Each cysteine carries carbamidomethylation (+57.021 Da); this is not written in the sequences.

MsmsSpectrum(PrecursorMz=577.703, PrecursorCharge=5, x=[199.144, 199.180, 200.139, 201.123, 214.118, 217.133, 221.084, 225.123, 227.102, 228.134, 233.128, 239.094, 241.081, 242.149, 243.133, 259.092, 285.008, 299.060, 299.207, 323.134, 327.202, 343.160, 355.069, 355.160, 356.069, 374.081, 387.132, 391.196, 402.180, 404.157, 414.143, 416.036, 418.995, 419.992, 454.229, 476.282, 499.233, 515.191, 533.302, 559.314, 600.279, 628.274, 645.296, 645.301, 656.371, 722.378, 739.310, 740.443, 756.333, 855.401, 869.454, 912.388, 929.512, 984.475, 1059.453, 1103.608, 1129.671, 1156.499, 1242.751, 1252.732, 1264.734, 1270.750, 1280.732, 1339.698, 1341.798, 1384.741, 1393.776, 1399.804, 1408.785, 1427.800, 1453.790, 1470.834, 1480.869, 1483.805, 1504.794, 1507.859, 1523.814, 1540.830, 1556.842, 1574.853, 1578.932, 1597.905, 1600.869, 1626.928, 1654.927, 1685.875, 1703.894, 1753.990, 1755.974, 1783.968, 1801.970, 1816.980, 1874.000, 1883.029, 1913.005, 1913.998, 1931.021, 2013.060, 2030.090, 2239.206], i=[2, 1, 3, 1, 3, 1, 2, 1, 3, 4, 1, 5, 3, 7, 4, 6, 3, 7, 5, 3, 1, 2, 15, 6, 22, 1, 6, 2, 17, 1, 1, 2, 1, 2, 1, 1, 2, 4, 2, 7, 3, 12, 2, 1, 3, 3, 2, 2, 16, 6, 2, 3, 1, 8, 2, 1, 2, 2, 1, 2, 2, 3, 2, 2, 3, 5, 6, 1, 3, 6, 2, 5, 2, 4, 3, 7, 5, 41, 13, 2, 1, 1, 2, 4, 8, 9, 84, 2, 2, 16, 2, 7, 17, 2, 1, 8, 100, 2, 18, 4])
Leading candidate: IQCPEQVVGGIYGVLNRKRGHVFEE (99%)
Mods: only the fixed ones
Explained intensity: 64%
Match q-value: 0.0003
Species: Homo sapiens
Neutral mass: 2883.479 Da
Assignments:
  1931.021 y17
  1703.894 y14
  1540.830 y13
  2030.090 y18
  402.180 b3
  1874.000 y16
  756.333 b6
  628.274 b5
  1685.875 y14-H2O
  1913.998 y17-NH3
  1816.980 y15
  242.149 b2
  355.160 internal PEQ
  259.092 y2-H2O
  387.132 internal CPE
  855.401 b7
  1384.741 y11
  1523.814 y13-NH3
  515.191 internal QCPE
  1483.805 y12
  2239.206 y20-H2O
  228.134 internal QV
  600.279 a5
  227.102 internal PE
  214.118 internal VGG
  200.139 internal QV-CO
  199.144 internal VV
  499.233 b4
  739.310 b6-NH3
  391.196 internal GGIY
  2013.060 y18-NH3
  1913.005 y17-H2O
  327.202 internal QVV
  225.123 b2-NH3
  454.229 internal PEQV

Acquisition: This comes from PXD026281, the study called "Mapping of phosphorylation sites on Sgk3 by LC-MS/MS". Sample: Homo sapiens. The study maps phosphorylation sites on recombinant human Sgk3 kinase purified from two expression hosts, insect Sf9 cells and human HEK 293T cells, to check stimulation loop, turn motif and hydrophobic motif phosphorylation. Each purified protein was digested with GluC and analysed by LC-MS/MS. Recorded for this sample: strain: HEK 293T cells (expression host); material: purified recombinant Sgk3 protein; extract: GluC digest. The proteins were cleaved with Glu-C. The instrument used was Q Exactive. Note that fragments of known charge are reported as if singly charged.